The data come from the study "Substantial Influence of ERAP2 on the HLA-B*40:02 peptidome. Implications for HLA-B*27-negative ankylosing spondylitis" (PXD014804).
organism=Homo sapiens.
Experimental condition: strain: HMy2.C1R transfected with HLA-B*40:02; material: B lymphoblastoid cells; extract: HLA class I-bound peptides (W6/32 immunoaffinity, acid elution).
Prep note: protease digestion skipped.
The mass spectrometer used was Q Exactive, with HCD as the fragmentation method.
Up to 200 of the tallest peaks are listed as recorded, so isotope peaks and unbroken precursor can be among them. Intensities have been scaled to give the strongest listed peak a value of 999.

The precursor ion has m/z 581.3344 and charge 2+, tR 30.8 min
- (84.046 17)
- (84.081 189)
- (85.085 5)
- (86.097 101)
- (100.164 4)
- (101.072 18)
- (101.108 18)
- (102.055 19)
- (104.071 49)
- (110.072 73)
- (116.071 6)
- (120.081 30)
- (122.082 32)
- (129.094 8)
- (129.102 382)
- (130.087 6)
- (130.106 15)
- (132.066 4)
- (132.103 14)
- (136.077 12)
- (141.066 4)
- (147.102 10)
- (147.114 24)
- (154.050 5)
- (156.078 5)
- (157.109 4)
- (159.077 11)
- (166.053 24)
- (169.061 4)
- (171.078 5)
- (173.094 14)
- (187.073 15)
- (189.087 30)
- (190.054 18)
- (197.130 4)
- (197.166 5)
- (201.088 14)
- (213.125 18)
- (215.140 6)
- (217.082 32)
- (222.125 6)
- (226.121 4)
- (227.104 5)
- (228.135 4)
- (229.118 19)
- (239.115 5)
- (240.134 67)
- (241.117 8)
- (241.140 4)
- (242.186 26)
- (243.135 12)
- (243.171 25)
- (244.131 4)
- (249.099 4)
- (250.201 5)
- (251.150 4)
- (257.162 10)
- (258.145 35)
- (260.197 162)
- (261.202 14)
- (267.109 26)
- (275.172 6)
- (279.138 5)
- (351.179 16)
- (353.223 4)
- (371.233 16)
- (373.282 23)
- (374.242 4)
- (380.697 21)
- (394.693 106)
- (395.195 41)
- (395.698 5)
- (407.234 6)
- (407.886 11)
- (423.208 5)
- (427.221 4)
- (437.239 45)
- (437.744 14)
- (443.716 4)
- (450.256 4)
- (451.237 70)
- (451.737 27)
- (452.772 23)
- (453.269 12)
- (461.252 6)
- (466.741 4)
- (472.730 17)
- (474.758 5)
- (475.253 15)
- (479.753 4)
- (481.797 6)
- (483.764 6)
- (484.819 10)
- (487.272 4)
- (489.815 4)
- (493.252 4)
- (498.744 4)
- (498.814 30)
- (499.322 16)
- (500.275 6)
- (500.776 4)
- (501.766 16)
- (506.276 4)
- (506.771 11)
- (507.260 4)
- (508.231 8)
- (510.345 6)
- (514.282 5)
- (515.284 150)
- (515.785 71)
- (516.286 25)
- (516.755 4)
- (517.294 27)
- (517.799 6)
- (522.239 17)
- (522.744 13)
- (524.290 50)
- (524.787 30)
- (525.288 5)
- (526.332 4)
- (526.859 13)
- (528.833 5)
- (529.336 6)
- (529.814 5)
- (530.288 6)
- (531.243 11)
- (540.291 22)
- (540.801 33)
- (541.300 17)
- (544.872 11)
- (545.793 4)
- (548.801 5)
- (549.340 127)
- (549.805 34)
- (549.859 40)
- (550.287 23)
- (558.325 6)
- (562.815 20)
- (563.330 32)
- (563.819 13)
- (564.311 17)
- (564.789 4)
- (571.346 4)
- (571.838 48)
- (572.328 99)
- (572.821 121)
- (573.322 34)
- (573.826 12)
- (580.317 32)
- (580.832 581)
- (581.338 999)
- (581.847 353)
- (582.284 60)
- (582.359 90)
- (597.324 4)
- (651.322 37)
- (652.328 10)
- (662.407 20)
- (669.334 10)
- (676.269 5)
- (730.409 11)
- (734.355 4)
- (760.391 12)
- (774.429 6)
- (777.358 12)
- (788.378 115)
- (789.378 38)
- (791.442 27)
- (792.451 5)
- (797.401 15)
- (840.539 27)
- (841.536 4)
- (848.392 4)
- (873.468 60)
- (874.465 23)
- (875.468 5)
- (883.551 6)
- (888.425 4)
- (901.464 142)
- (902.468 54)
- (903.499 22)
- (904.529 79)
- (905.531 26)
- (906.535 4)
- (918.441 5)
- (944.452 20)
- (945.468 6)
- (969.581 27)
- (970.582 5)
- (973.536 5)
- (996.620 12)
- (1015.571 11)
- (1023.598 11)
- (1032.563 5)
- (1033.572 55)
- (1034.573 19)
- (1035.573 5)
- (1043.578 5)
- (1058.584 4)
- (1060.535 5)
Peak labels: 166.053 -> y1+, 279.138 -> y2+, 407.234 -> y3+, 563.330 -> y4+, 662.407 -> y5+, 791.442 -> y6+, 904.529 -> y7+, 452.772 -> y7++, 1033.572 -> y8+, 517.294 -> y8++, 258.145 -> b2+, 371.233 -> b3+, 500.275 -> b4+, 883.551 -> b7+, 996.620 -> b8+, 498.814 -> b8++, 215.140 -> y2-CH4SO+, 774.429 -> y6-NH3+, 1015.571 -> y8-H2O+, 240.134 -> b2-H2O+, 241.117 -> b2-NH3+, 353.223 -> b3-H2O+, 489.815 -> b8-H2O++, 101.108 -> a1+, 549.340 -> precursor-CH4SO++, 572.328 -> precursor-H2O++, 572.821 -> precursor-NH3++, 581.338 -> precursor++, 84.046 -> Imm-E-H2O, 84.081 -> Imm-K-NH3, 86.097 -> Imm-L/I, 102.055 -> Imm-E, 85.085 -> Imm-K-NH3 isotope, 241.140 -> b2-H2O+ isotope, 453.269 -> y7++ isotope, 517.799 -> y8++ isotope, 573.322 -> precursor-NH3++ isotope, 573.826 -> precursor-NH3++ 2nd isotope, 792.451 -> y6+ isotope, 905.531 -> y7+ isotope, 906.535 -> y7+ 2nd isotope, 1034.573 -> y8+ isotope, 1035.573 -> y8+ 2nd isotope
Candidate: KELEVRKLM[Oxidation] [confident, 99%]
Modified residues: oxidation on M9
Elemental formula: C50H92N14O15S
Error: -3.9 ppm
Intensity explained: 35%
Backbone bonds with an ion: 8 of 8
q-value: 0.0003
Source protein: NADH dehydrogenase [ubiquinone] 1 beta subcomplex subunit 5, mitochondrial (NDUFB5, O43674)
Organism: Homo sapiens
Observed mass: 1160.654 Da
Residues the ladder does not order: none
Probable co-eluting peptide: SEFQERHEV (2+), giving 217.082 -> b2+, 540.291 -> y4+, 669.334 -> y5+, 777.358 -> b6+, 944.452 -> y7+